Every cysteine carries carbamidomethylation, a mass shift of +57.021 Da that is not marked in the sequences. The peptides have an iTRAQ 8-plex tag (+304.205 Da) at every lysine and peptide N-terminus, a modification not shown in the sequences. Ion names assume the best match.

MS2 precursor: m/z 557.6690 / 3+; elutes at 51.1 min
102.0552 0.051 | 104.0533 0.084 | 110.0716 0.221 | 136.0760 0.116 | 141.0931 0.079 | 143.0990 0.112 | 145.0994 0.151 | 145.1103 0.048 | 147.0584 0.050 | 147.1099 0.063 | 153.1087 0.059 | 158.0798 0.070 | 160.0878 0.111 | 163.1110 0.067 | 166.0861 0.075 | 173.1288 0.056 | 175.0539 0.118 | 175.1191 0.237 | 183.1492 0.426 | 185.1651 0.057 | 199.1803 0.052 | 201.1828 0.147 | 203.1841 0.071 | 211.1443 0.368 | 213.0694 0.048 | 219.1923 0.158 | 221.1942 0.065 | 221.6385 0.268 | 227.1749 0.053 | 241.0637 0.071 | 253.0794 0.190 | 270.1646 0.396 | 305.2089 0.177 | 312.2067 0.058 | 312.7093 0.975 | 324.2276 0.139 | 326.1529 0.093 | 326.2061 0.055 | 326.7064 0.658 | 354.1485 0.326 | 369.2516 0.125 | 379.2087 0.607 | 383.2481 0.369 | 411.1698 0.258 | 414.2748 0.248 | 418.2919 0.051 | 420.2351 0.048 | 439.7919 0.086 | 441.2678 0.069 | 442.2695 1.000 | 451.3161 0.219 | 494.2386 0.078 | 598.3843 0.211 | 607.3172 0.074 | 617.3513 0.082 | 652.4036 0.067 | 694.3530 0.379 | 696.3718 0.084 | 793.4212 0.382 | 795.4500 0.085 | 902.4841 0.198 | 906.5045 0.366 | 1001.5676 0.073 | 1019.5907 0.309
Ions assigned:
* 175.1191 = y1
* 379.2087 = y3
* 494.2386 = y4
* 607.3172 = y5
* 694.3530 = y6
* 793.4212 = y7
* 906.5045 = y8
* 1019.5907 = y9
* 442.2695 = b1
* 221.6385 = b1++
* 270.1646 = b2++
* 652.4036 = b3
* 326.7064 = b3++
* 383.2481 = b4++
* 439.7919 = b5++
* 1001.5676 = y9-H2O
* 414.2748 = a1
* 183.1492 = PL-CO internal
* 199.1803 = LI-CO internal
* 211.1443 = PL internal
* 227.1749 = LI internal
* 324.2276 = PLI internal
* 110.0716 = imm(H)
Top hit: HPLILVSLDGFR
Confidence in the match: high, 99%
Molecular formula: C71[13C]7H127N20[15N]O19
Calculated monoisotopic mass: 1669.9822 Da
Matched intensity: 57%
Bond coverage: 10 of 11
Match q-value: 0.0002
Source protein: Putative RB13-6 antigen (C7M84_005988, A0A423TG70)
Measured neutral mass: 1669.985 Da

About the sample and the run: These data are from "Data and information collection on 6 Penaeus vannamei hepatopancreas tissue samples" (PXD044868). The origin of the sample is Penaeus vannamei. Shrimp (Penaeus vannamei) were injected with dsRNA against interferon regulatory factor (PvIRF) or control EGFP dsRNA, then infected with white spot syndrome virus 12 h later. Hepatopancreas was collected 12 h after infection, pooled into three subgroups per group, and profiled by iTRAQ quantitative proteomics. Conditions of this sample: material: hepatopancreas; treatment: white spot syndrome virus infection; time: 12 h post infection. Proteolysis: trypsin. Instrument for these spectra: Q Exactive HF.